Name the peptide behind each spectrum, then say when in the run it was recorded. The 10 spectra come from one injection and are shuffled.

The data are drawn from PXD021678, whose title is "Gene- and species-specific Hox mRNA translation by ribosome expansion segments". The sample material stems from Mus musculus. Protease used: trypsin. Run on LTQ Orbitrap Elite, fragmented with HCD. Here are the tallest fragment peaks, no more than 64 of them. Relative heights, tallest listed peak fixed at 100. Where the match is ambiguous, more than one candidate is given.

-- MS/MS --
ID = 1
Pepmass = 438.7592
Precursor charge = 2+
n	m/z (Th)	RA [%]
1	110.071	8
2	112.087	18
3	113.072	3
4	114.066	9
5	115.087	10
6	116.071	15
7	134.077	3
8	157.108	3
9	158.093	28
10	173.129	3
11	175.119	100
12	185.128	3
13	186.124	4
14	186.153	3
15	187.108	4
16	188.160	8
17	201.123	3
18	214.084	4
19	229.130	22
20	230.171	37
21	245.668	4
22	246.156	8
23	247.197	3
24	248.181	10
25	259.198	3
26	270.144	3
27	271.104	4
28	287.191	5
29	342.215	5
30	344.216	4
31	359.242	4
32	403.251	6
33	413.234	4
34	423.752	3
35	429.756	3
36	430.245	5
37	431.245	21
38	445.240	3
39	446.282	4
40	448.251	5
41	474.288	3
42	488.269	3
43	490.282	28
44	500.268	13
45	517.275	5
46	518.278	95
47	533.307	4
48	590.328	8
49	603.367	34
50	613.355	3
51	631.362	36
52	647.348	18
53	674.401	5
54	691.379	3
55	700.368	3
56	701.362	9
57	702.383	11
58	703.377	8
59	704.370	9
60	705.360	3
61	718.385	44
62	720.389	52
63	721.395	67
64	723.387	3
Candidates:
#1 (tmt)-GGSSLAR (0.98)
Identified fragments:
R-NH3 immonium: 112.087
y1-H2O: 157.108
y1-NH3: 158.093
internal SL-CO: 173.129
y1: 175.119
internal LA: 185.128
internal SL: 201.123
y2-NH3: 229.130
cleaved tag: 230.171
y2: 246.156
a1: 259.198
b1: 287.191
y3-NH3: 342.215
b2: 344.216
y3: 359.242
a3: 403.251
b3-H2O: 413.234
precursor-H2O^2: 429.756
precursor-NH3^2: 430.245
b3: 431.245
a4: 490.282
b4-H2O: 500.268
b4: 518.278
y5: 533.307
y6: 590.328
a5: 603.367
b5-H2O: 613.355
b5: 631.362
Elution time: 105.6 minutes

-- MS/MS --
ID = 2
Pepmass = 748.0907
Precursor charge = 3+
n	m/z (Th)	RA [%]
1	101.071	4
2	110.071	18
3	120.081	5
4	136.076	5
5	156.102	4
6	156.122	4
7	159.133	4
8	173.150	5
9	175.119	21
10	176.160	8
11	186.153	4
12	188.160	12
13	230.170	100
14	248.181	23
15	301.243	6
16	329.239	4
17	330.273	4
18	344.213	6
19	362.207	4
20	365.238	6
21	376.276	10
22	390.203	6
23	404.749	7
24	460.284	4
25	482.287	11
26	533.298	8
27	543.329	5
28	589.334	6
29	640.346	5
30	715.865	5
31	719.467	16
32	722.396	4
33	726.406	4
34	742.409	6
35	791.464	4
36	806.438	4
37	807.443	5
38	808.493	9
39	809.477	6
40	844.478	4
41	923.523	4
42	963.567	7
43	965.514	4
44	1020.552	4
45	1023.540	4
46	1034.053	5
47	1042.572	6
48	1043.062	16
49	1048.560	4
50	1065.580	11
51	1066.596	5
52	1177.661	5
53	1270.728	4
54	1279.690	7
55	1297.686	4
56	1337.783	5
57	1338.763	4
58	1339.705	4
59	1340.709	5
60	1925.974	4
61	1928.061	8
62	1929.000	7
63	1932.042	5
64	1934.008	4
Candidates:
#1 (tmt)-NK(tmt)FDVDAADEK(tmt)FR (0.95)
Identified fragments:
F immonium: 120.081
y1: 175.119
cleaved tag: 230.170
b1: 344.213
y4^2: 404.749
b4^2: 482.287
y7^2: 533.298
b6^2: 589.334
y9^2: 640.346
precursor-NH3^3: 742.409
y4-NH3: 791.464
y4: 808.493
y5: 923.523
b4: 963.567
y7-NH3: 1048.560
y7: 1065.580
b6: 1177.661
y9: 1279.690
Elution time: 143.8 minutes

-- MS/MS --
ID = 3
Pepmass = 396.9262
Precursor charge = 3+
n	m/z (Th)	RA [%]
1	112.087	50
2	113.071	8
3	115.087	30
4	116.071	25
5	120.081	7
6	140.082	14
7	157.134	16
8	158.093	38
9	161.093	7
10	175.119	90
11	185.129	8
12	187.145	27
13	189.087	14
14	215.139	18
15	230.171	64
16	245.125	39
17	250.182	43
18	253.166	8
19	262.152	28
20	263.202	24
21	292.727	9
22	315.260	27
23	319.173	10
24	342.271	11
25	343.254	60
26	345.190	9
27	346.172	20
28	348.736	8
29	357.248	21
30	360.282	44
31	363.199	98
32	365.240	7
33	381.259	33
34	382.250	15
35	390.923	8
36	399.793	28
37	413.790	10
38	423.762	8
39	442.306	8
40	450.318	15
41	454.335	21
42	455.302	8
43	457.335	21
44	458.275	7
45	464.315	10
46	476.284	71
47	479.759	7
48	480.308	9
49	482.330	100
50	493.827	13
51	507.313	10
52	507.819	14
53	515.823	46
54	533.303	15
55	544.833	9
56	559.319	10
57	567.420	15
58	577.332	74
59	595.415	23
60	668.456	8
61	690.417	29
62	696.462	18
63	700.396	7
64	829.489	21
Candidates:
#1 (tmt)-IRITLTSR (0.99)
Identified fragments:
R-NH3 immonium: 112.087
y1-NH3: 158.093
internal TS-CO: 161.093
y1: 175.119
internal IT-CO: 187.145
internal TS: 189.087
internal IT: 215.139
cleaved tag: 230.171
y2-NH3: 245.125
b2^2: 250.182
y2: 262.152
a1: 315.260
b1: 343.254
y3-H2O: 345.190
y3-NH3: 346.172
b4-NH3^2: 348.736
b4^2: 357.248
y3: 363.199
precursor-H2O^3: 390.923
b5^2: 413.790
y7^2: 423.762
y4-H2O: 458.275
b6^2: 464.315
y4: 476.284
b2-NH3: 482.330
y5-H2O: 559.319
y5: 577.332
b3-NH3: 595.415
y6: 690.417
b4-NH3: 696.462
y7-NH3: 829.489
Elution time: 137.1 minutes

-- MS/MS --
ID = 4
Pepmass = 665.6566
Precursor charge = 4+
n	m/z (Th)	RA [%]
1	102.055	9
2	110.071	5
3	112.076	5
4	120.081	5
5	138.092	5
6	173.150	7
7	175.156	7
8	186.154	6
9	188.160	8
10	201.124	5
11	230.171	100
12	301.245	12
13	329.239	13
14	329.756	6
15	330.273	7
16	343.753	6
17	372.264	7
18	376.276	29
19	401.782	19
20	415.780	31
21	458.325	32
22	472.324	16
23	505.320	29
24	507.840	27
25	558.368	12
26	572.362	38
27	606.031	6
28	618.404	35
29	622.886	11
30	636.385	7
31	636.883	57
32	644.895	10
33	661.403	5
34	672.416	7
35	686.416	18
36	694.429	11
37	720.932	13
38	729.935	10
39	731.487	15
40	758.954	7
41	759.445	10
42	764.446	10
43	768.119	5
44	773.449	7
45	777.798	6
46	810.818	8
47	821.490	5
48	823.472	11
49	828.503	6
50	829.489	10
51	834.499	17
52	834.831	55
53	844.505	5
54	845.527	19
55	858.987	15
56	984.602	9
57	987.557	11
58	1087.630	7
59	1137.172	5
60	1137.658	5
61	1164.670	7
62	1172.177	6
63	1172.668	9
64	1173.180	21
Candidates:
#1 (tmt)-VK(tmt)GSIAEEVSSIRNILEK(tmt) (0.99)
Identified fragments:
E immonium: 102.055
internal SI: 201.124
cleaved tag: 230.171
a1: 301.245
b1: 329.239
b2^2: 343.753
b3^2: 372.264
y1: 376.276
b4^2: 415.780
b5^2: 472.324
y2: 505.320
b6^2: 507.840
b7^2: 572.362
y3: 618.404
y9-NH3^2: 636.385
b8^2: 636.883
y9^2: 644.895
precursor-NH3^4: 661.403
b9^2: 686.416
y10^2: 694.429
b10-H2O^2: 720.932
b10^2: 729.935
y4: 731.487
y11^2: 758.954
b11-H2O^2: 764.446
b11^2: 773.449
y17^3: 777.798
y12^2: 823.472
y5-NH3: 828.503
y5: 845.527
y13^2: 858.987
y6-NH3: 984.602
y16^2: 987.557
Elution time: 192.3 minutes

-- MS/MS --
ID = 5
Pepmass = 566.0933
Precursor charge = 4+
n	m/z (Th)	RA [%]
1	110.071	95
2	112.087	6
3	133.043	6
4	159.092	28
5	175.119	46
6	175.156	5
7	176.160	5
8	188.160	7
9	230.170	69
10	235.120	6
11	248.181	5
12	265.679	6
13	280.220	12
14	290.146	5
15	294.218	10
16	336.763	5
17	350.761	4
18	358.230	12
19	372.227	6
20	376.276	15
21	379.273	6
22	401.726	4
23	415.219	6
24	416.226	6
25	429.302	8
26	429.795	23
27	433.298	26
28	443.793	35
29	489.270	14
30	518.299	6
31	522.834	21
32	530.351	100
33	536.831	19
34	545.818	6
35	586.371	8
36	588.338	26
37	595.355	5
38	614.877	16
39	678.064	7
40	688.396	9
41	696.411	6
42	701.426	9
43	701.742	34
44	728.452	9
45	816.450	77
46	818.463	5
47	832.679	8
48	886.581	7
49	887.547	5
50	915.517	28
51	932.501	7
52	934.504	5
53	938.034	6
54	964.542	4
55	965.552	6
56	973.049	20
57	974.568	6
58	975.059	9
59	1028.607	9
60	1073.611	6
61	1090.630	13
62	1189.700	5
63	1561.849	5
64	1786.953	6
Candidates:
#1 (tmt)-K(tmt)LGEWVGLC(cam)K(tmt)IDR (0.99)
Identified fragments:
R-NH3 immonium: 112.087
C(cam) immonium: 133.043
W immonium: 159.092
y1: 175.119
cleaved tag: 230.170
y2: 290.146
b1^2: 294.218
b2^2: 350.761
b3^2: 379.273
b4^2: 443.793
b5^2: 536.831
y7^2: 545.818
b6^2: 586.371
y8^2: 595.355
b7^2: 614.877
y9^2: 688.396
b12^3: 696.411
b4: 886.581
y7-NH3: 1073.611
y7: 1090.630
y8: 1189.700
y11: 1561.849
Looks chimeric with: (tmt)-QMVIDVLHPGK(tmt)/3 at m/z 565.67, with y1 376.276, y2 433.298, b2 489.270, y3 530.351, b3 588.338, b4 701.426, b5 816.450, b6 915.517, b7 1028.607
Elution time: 156.4 minutes

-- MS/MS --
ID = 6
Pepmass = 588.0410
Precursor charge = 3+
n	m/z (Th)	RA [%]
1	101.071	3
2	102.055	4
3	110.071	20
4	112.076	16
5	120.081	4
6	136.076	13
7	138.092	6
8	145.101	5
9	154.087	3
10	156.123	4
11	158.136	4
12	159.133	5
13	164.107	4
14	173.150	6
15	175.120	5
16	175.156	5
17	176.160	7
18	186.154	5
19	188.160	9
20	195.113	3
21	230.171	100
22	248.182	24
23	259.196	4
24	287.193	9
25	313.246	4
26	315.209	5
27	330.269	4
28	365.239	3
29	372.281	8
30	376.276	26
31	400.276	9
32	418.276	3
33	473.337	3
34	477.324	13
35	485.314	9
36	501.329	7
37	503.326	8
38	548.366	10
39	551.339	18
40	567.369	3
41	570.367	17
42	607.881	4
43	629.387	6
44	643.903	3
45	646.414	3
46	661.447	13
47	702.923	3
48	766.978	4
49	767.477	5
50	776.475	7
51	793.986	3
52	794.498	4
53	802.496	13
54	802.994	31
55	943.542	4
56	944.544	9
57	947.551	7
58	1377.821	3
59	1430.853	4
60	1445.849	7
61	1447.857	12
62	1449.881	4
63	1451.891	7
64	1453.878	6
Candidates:
#1 (tmt)-GLTQK(tmt)DLATK(tmt) (0.99)
Identified fragments:
Q immonium: 101.071
cleaved tag: 230.171
a1: 259.196
b1: 287.193
a2: 372.281
y1: 376.276
b2: 400.276
y2: 477.324
b5-NH3^2: 485.314
b3: 501.329
y3: 548.366
b6^2: 551.339
y6^2: 567.369
b7^2: 607.881
b4: 629.387
y4: 661.447
y5: 776.475
Elution time: 131.7 minutes

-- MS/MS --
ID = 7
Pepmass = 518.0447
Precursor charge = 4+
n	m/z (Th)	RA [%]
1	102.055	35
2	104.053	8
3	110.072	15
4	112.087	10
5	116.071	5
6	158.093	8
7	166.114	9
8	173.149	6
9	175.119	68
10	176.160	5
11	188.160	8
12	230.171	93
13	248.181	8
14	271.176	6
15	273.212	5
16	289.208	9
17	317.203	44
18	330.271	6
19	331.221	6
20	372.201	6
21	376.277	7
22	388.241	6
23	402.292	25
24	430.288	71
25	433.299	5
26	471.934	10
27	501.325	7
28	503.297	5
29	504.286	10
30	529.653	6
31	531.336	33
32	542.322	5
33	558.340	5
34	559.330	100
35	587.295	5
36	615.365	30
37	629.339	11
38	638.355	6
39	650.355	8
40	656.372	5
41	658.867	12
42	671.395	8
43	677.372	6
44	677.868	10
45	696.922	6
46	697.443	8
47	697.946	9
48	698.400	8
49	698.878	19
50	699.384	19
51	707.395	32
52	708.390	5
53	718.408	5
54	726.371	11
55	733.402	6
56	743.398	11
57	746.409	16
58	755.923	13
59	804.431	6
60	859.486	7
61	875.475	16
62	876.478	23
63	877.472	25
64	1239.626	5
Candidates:
#1 (tmt)-SLEPPSEK(tmt)PWERR (0.99)
Identified fragments:
E immonium: 102.055
R-NH3 immonium: 112.087
y1-NH3: 158.093
y2^2: 166.114
y1: 175.119
cleaved tag: 230.171
a1: 289.208
b1: 317.203
y2: 331.221
y5^2: 372.201
a2: 402.292
b2: 430.288
y9^3: 471.934
y10^3: 504.286
a3: 531.336
y6-NH3^2: 542.322
b3: 559.330
y8-NH3^2: 650.355
y8^2: 658.867
internal PSEK(tmt): 671.395
y9-NH3^2: 698.878
y9-NH3^2 iso1: 699.384
y9^2: 707.395
y5-NH3: 726.371
y5: 743.398
y10^2: 755.923
Elution time: 135.9 minutes

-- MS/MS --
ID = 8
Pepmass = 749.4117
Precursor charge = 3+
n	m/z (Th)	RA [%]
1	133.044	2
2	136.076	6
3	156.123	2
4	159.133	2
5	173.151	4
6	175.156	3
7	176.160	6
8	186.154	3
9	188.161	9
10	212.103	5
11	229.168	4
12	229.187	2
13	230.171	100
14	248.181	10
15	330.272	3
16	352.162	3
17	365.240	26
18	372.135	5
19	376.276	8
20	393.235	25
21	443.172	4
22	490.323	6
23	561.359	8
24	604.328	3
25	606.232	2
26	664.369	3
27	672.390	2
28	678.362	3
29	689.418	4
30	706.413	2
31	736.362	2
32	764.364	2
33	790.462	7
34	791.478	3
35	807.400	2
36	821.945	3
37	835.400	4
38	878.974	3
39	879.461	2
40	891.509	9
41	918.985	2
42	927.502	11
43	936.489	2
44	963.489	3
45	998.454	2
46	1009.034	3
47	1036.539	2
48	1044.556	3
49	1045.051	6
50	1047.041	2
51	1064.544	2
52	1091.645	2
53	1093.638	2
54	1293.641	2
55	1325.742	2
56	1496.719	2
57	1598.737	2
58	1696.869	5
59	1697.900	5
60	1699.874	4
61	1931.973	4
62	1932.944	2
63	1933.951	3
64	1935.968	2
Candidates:
#1 (tmt)-YPNC(cam)AYK(tmt)TTQANK(tmt) (0.99)
Identified fragments:
C(cam) immonium: 133.044
Y immonium: 136.076
cleaved tag: 230.171
a1: 365.240
internal PNC(cam): 372.135
y1: 376.276
b1: 393.235
internal PNC(cam)A: 443.172
y2: 490.323
y3: 561.359
b3: 604.328
internal PNC(cam)AY: 606.232
y4-NH3: 672.390
b7^2: 678.362
y4: 689.418
y8^2: 706.413
a4: 736.362
b4: 764.364
y5: 790.462
a5: 807.400
y10^2: 821.945
b5: 835.400
b11^2: 878.974
y6: 891.509
y12-NH3^2: 918.985
y12^2: 927.502
internal PNC(cam)AYK(tmt): 963.489
b6: 998.454
Elution time: 125.5 minutes

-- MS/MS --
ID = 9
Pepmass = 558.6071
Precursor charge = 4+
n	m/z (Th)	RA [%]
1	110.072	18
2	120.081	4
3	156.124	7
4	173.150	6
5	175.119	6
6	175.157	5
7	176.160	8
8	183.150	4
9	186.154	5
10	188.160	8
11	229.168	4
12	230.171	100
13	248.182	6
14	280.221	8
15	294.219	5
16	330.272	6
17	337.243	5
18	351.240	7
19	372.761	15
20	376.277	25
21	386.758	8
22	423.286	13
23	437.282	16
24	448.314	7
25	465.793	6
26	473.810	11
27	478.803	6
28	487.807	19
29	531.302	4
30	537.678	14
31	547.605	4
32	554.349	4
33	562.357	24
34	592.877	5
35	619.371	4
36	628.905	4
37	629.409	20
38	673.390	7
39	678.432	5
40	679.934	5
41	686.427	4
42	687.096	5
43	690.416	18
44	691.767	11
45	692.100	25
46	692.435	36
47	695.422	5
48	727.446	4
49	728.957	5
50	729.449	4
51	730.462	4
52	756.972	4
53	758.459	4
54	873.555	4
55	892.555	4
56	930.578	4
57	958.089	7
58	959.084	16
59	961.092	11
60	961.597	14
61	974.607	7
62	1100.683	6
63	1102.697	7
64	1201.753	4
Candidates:
#1 (tmt)-K(tmt)NATTPLK(tmt)QWK(tmt) (0.99)
Identified fragments:
cleaved tag: 230.171
b1^2: 294.219
b2^2: 351.240
y1: 376.277
b3^2: 386.758
b4^2: 437.282
b5-H2O^2: 478.803
b5^2: 487.807
precursor-NH3^4: 554.349
y2: 562.357
b7^2: 592.877
y6^2: 629.409
y3-NH3: 673.390
y7^2: 679.934
y3: 690.416
y8^2: 730.462
y9-H2O^2: 756.972
b4: 873.555
b5: 974.607
Elution time: 137.9 minutes

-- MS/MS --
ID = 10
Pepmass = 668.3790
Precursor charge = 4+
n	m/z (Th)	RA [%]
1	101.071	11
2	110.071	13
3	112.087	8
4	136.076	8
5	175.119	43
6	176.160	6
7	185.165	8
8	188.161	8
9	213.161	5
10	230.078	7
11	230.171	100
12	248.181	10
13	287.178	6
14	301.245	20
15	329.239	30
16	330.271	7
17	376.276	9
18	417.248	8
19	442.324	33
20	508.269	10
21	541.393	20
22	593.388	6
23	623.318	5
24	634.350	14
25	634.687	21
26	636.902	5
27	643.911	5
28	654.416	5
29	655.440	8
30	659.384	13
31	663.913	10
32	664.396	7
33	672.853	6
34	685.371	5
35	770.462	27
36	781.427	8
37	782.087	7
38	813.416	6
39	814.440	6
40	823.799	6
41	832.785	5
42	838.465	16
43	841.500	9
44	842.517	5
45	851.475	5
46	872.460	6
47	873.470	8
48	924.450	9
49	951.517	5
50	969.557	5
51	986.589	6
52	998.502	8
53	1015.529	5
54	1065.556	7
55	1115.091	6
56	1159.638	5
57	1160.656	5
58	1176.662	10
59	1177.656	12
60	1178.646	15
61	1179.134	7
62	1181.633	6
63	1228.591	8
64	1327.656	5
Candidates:
#1 (tmt)-VLVNDAQK(tmt)VTEGQQERLER (0.99)
Identified fragments:
Q immonium: 101.071
R-NH3 immonium: 112.087
y1: 175.119
internal LV-CO: 185.165
internal LV: 213.161
internal ND: 230.078
cleaved tag: 230.171
y4^2: 287.178
a1: 301.245
b1: 329.239
y3: 417.248
b2: 442.324
y8^2: 508.269
b3: 541.393
y10^2: 623.318
y14^3: 634.350
y14^3 iso1: 634.687
b4: 655.440
b8^2: 663.913
y11^2: 672.853
y5-NH3: 685.371
b5: 770.462
y18^3: 781.427
y6-NH3: 813.416
b6: 841.500
y12^2: 851.475
b7: 969.557
y8-NH3: 998.502
y8: 1015.529
y16^2: 1065.556
y17^2: 1115.091
y10-NH3: 1228.591
y11-NH3: 1327.656
Elution time: 141.4 minutes